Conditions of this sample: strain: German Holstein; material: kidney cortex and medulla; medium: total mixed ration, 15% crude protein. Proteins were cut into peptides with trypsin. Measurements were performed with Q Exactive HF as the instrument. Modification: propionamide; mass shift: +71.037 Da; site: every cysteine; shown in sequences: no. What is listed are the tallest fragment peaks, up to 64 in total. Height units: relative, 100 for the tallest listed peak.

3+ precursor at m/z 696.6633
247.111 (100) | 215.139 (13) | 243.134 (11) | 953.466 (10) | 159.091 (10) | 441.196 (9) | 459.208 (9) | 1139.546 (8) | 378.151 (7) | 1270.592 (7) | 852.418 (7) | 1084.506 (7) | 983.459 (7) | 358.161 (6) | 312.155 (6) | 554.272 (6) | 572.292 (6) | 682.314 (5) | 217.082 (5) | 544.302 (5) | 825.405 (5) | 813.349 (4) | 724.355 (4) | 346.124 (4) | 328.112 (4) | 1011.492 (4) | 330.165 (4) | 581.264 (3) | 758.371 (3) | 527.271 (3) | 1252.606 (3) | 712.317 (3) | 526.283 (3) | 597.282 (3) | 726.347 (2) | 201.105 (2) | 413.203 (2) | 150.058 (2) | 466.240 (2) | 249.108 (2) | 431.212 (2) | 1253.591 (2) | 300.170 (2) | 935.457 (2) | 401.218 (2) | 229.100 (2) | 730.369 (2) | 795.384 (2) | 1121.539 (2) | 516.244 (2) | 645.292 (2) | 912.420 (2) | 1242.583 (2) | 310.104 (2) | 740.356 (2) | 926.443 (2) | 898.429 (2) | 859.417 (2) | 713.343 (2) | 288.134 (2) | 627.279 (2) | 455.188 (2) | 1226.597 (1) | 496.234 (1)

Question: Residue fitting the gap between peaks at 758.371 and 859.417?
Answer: Measured gap 101.046 versus residue mass 101.048: a match to threonine (T).

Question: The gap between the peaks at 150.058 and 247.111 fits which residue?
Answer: Difference 97.053, in line with proline (P) (residue mass 97.053).

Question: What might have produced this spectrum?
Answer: LEDTLWTGLTDTHVQMPM
How sure: 0.99

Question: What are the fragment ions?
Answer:
150.058  y1
159.091  immonium W
215.139  a2
217.082  int DT
229.100  y2-H2O
243.134  b2
247.111  y2
288.134  int WT
300.170  int LW
328.112  int EDT-H2O
330.165  a3
346.124  int EDT
358.161  b3
378.151  y3
401.218  int TLW
431.212  a4
441.196  b4-H2O
455.188  int TDTH
459.208  b4
466.240  int THVQ
496.234  int HVQM
516.244  int DTLW
572.292  b5
740.356  b6-H2O
758.371  b6
859.417  b7
898.429  b8-H2O

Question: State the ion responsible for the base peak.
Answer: That peak, m/z 247.111, is y2: the last 2 residues (PM), charge 1+.

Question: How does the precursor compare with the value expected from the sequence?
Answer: theoretical_mz=696.6641; error=-1.1 ppm.